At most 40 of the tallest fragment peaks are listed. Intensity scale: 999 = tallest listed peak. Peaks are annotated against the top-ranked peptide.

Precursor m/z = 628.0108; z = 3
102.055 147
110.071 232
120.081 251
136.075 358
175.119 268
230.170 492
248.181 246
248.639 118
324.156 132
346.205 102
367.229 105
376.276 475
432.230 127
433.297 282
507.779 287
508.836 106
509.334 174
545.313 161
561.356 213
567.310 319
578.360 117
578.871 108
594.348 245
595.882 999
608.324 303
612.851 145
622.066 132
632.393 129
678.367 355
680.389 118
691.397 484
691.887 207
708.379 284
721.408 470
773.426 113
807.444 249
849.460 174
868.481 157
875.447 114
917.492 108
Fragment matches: 376.28 (y1+ +K[TMT6plex]), 594.35 (y3+ +SM), 691.40 (y4+ +P), 346.21 (y4++), 917.49 (y6+ +PE), 507.78 (y7++ +P), 608.32 (b3+ +[TMT6plex]-NTY), 721.41 (b4+ +I), 868.48 (b5+ +F), 324.16 (PPE internal), 102.06 (E immonium), 120.08 (F immonium), 136.08 (Y immonium), 230.17 (whole tag)
Likeliest peptide: [TMT6plex]-NTYIFPPEPSMK[TMT6plex]
Estimated probability: 99%
Backbone bonds with an ion: 7 of 11 | Protein's organism: Felis catus | Neutral mass: 1881.011 Da

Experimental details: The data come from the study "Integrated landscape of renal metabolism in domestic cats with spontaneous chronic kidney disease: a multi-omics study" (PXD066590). Source organism: Felis catus. Conditions of this sample: material: kidney medulla. Enzymatic digestion was performed using trypsin. Analysis was carried out on Orbitrap Fusion Lumos.